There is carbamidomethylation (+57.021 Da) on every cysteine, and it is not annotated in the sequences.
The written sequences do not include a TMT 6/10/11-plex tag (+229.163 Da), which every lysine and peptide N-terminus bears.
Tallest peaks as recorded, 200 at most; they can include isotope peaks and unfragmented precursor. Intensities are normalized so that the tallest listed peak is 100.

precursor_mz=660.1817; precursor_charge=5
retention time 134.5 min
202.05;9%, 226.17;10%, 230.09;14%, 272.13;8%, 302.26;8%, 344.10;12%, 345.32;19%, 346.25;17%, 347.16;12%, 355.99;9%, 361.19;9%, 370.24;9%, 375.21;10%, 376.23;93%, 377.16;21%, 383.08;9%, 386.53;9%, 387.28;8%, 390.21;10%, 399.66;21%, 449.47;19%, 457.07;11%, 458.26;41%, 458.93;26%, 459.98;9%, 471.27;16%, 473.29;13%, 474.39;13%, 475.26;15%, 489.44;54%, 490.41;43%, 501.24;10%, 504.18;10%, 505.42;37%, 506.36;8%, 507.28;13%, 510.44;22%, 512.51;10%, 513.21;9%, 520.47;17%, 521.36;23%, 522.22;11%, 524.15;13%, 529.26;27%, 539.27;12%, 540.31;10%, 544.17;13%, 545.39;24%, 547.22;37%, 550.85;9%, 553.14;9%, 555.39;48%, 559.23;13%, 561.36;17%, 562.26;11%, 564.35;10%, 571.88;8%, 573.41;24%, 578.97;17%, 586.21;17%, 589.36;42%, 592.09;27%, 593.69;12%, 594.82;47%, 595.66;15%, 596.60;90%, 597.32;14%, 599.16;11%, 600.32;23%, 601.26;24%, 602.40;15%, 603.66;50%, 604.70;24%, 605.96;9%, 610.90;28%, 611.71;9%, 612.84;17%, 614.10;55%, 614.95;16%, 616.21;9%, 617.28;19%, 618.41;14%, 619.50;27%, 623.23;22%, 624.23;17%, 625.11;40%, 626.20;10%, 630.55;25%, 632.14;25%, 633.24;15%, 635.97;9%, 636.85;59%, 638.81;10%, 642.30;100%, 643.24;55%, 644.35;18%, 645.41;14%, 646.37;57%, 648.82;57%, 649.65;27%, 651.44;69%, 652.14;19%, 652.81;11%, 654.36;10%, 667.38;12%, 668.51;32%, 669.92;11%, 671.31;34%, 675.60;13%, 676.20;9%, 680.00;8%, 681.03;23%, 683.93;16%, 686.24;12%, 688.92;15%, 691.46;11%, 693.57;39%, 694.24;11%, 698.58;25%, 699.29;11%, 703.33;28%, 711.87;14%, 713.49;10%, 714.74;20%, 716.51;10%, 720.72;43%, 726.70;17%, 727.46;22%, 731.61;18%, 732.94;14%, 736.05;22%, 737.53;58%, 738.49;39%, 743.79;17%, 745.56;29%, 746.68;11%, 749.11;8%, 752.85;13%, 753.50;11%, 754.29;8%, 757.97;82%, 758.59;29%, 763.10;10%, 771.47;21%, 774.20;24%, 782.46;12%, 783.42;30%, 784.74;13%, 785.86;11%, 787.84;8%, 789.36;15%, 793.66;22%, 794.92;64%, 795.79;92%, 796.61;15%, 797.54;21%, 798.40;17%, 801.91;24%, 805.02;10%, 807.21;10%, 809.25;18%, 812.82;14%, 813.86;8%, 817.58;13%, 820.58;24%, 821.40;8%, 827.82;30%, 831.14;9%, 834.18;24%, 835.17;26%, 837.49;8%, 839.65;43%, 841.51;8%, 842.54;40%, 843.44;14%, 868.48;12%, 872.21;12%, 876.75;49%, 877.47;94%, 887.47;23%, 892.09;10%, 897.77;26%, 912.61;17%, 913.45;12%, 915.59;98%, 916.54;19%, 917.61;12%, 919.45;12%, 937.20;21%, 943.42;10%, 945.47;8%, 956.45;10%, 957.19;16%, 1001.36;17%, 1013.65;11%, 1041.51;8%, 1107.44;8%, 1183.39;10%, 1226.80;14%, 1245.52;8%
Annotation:
- y1 +K, 376.23
- y2 +I, 489.44
- y6, 915.59
- y8++ +LK, 693.57
- y11++ +EVE, 872.21
- y17+++, 795.79
- y19+++ +ED, 877.47
- b3 +LLV, 555.39
- b4 +L, 668.51
- b5 +E, 797.54
- b6 +D, 912.61
- b7 +E, 1041.51
- b9 +NA, 1226.80
- b11++ +NV, 720.72
- b13++ +DE, 842.54
- b14++ +V, 892.09
- y1 iso1, 377.16
- b6 iso1, 913.45
- y6 iso1, 916.54
Likeliest peptide: LLVLEDENANVDEVELKPDTLIK
Est. probability: 99%
Could also be: none
Modified residues: only the fixed ones; Chemical formula: C139[13C]12H253N30[15N]3O47; Precursor mass error: -0.4 ppm; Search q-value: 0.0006; Protein: Cullin-1 (CUL1, Q13616); Species: Homo sapiens; Order not shown by the fragments: L1-V3, N8-A9, N10-V11, L16-K17, P18-L21

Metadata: Organism: Homo sapiens. Conditions of this sample: fraction: 5. The sample was digested using trypsin. Mass spectrometer: Orbitrap Fusion Lumos. Fragmentation method: CID. Fragments were measured at unit resolution, so match them within 0.5 m/z.